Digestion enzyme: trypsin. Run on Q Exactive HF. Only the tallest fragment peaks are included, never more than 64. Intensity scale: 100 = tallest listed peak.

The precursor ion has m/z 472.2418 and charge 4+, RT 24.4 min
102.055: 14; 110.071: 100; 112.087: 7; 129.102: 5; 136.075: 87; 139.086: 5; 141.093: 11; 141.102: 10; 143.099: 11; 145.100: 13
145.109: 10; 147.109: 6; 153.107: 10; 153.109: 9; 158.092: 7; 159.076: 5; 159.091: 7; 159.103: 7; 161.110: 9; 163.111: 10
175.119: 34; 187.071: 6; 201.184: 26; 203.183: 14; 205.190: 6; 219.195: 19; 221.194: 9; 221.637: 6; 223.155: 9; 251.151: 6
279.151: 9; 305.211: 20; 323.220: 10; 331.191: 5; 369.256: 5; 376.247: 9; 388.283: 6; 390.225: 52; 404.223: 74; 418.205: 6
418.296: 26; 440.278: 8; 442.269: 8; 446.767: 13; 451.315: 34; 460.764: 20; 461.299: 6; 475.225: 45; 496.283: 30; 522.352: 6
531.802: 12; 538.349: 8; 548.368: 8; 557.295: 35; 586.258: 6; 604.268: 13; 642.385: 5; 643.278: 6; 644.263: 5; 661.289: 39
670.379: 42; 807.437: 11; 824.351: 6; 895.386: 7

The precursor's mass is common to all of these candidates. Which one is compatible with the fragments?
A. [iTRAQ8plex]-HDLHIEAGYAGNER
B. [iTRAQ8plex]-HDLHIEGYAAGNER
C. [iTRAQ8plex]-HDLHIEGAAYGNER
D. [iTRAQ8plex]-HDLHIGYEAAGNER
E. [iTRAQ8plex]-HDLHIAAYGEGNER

The peptide is [iTRAQ8plex]-HDLHIAAYGEGNER (E).

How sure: 99%
Peaks accounted for: {"102.055": "immonium E", "110.071": "immonium H", "112.087": "immonium R-NH3", "136.075": "immonium Y", "158.092": "y1-NH3", "159.076": "internal-GE-CO", "175.119": "y1", "187.071": "internal-GE", "221.637": "b1 2+", "223.155": "internal-LH-CO", "251.151": "internal-LH", "279.151": "b2 2+", "305.211": "whole tag", "331.191": "b6 3+", "404.223": "b4 2+", "418.205": "y3", "442.269": "b1", "460.764": "b5 2+", "475.225": "y4", "496.283": "b6 2+", "531.802": "b7 2+", "557.295": "b2", "586.258": "y5-H2O", "604.268": "y5", "642.385": "a3", "643.278": "y6-H2O", "644.263": "y6-NH3", "661.289": "y6", "670.379": "b3", "807.437": "b4", "824.351": "y7", "895.386": "y8"}